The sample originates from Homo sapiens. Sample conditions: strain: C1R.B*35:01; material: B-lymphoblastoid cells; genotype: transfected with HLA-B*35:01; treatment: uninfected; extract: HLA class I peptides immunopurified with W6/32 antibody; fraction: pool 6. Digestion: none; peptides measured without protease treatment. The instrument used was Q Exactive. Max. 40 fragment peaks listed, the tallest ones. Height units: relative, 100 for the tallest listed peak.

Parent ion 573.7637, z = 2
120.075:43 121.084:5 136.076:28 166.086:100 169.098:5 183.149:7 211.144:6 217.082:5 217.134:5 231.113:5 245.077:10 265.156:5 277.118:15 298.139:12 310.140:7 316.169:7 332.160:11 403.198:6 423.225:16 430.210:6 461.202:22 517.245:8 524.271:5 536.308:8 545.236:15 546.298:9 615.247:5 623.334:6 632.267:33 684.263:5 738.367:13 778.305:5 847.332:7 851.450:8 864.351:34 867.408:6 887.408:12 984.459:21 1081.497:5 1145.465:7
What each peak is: 166.086 [y1 +F], 265.156 [y2 +V], 332.160 [b3 +SPF], 403.198 [b4 +A], 517.245 [b5 +N], 632.267 [b6 +D], 615.247 [b6-17], 778.305 [b7-17], 864.351 [b8-18], 316.169 [int PFA], 430.210 [int PFAN], 545.236 [int PFAND], 136.076 [imm(Y)]
Peptide call: SPFANDYSVF
Confidence: very strong, 99%
Modifications: none
Molecular formula: C54H71N11O17
Calculated mass: 1145.5029 Da
Error: +8.6 ppm
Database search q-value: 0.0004
Species: Homo sapiens
Observed mass: 1145.513 Da